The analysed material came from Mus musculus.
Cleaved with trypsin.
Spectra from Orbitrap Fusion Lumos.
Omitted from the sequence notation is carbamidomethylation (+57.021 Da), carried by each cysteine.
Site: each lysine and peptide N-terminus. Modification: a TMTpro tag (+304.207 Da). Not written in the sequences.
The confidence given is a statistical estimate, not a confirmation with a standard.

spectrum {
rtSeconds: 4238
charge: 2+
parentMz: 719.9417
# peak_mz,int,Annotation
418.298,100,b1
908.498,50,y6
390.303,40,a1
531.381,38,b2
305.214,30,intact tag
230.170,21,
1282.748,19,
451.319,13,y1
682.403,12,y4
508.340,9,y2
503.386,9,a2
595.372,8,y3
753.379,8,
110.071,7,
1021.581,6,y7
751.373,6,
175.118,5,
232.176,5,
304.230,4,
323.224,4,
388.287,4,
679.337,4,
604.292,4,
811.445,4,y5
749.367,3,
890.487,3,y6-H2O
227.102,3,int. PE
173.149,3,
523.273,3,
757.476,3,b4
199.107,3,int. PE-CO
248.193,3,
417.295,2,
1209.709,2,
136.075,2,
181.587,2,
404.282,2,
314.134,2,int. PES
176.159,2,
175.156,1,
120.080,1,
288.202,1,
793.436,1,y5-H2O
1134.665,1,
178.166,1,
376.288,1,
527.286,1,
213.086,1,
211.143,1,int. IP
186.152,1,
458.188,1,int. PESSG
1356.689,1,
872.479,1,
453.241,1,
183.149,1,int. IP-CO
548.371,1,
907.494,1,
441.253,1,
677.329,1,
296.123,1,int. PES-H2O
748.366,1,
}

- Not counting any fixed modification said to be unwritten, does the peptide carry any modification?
  No modification to report.

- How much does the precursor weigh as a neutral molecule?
  Using (m/z − 1.00728) × 2, the mass is 1437.869 Da.

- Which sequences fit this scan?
  LIPESSGK (prob. 0.99)

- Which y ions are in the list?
  y1, y2, y3, y4, y5, y6 and y7.

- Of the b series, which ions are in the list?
  b1, b2 and b4.

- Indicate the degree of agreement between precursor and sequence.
  The calculated m/z equals 719.9417; accordingly, the error equals 0.0 ppm.